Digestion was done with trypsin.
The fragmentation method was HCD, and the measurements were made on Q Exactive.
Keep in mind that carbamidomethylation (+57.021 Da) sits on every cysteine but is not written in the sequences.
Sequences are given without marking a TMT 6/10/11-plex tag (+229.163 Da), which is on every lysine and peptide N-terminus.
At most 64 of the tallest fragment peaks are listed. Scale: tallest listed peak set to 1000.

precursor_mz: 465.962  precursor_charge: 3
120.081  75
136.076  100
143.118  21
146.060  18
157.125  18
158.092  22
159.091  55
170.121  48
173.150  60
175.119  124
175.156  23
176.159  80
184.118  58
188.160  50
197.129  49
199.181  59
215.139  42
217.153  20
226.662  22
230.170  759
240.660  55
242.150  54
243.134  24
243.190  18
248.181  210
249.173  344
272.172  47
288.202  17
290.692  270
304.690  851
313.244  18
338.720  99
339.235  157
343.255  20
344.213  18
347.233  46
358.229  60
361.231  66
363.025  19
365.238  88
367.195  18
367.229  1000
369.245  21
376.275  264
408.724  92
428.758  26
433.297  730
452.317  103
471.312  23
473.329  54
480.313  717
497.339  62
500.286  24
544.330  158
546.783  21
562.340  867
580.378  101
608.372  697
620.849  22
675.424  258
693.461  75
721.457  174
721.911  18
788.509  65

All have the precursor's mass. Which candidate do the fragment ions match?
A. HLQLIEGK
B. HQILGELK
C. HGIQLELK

A fits best. A count of matched b and y ions gives 14 for A, 9 for B and 3 for C.

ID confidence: secure
Peaks accounted for: b1 367.23, y3 562.34, b3++ 304.69, tag ion 230.17, y2 433.30, b2 480.31, b3 608.37, y1 376.28, y4 675.42, b4 721.46, y3-H2O 544.33, a1 339.24, a2 452.32, a3 580.38, a4 693.46, b4++ 361.23, y5 788.51, b1++ 184.12, b2++ 240.66, int LQ 242.15, int IE-CO 215.14, int IE 243.13, y2++ 217.15